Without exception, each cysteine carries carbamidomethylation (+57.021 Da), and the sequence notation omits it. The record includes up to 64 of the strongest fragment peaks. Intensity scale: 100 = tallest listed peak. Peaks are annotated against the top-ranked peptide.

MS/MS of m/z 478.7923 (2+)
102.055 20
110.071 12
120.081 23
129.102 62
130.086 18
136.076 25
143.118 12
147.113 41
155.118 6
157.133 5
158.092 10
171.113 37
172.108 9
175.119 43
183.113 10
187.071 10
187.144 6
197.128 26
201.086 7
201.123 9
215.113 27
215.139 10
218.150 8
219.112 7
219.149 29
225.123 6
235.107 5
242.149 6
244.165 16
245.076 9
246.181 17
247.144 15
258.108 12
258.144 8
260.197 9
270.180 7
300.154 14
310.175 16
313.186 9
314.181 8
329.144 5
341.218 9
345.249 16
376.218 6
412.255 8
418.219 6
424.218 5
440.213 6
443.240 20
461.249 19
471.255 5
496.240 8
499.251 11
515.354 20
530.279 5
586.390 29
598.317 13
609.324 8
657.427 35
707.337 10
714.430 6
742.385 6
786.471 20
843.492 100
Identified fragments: 102.055 E immonium, 129.102 y1-18, 130.086 y1-17, 143.118 a2, 147.113 y1, 171.113 b2, 242.149 int(AGL), 246.181 y2, 258.108 int(GEA), 270.180 int(GLV), 300.154 b3, 313.186 int(AAGL), 329.144 int(GEAA), 341.218 int(AGLV), 345.249 y3, 424.218 b5-18, 471.255 a6, 499.251 b6, 515.354 y5, 586.390 y6, 657.427 y7, 786.471 y8, 843.492 y9
Leading candidate: IGEAAGLVVK, probability 99%
Molecular formula: C43H77N11O13
Mass error: -0.2 ppm
Matched intensity: 51%
Cleavages seen: 9 of 9
Measured neutral mass: 955.570 Da

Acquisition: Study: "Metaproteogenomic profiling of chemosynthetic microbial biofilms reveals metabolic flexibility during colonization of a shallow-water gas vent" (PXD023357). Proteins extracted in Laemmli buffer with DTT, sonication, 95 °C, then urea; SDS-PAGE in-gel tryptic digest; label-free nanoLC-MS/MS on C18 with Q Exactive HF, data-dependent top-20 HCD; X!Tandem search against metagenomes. Sample conditions: organism: microbial mat metagenome (Epsilon- and Gammaproteobacteria); material: filamentous microbial biofilm; setting: shallow-water marine gas vent, about 3 m depth; extract: total protein, Laemmli buffer and urea, in-gel trypsin digest; method: label-free nanoLC-MS/MS, C18, Q Exactive HF, data-dependent acquisition. Peptides were generated by digestion with trypsin.